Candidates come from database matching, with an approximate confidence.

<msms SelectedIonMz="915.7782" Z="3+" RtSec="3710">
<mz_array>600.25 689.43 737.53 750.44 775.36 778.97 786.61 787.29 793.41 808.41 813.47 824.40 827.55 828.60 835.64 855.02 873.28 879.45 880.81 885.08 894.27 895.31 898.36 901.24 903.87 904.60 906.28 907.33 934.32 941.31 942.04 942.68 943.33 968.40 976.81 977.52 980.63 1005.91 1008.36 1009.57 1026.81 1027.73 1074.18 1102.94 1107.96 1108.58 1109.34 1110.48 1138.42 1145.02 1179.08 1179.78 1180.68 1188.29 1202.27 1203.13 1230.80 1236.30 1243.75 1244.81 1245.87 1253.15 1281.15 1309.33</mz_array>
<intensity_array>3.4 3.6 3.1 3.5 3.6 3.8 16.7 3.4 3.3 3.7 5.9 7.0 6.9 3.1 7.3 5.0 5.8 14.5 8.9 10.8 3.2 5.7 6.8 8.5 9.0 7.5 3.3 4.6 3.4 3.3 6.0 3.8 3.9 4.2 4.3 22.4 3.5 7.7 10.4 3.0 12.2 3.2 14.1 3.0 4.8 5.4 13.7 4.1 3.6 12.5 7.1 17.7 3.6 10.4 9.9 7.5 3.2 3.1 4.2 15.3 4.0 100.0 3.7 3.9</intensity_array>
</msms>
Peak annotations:
b(6)+ 600.25
y(7)+ 813.47
y(17)++ or b(18)-H2O++ 1008.36
y(19)++ 1109.34
y(20)++ 1145.02
y(21)++ 1202.27
y(23)++ 1309.33
Candidate sequences:
1. [+57.0215]-AITDAAMMAEELKKEQDTSAHLER | 20%
2. AITD[+57.0215]AAMMAEELKKEQDTSAHLER | 15%
Neutral mass: 2744.313 Da

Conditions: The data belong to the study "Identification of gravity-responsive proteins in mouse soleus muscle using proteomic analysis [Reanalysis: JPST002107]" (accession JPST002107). Organism of origin: Mus musculus. Sample conditions: strain: C57BL/6J; material: soleus muscle; treatment: hindlimb unloading. The proteins underwent trypsin digestion. Source instrument: LTQ Orbitrap Elite. MS2 resolution: low (0.5 m/z tolerance).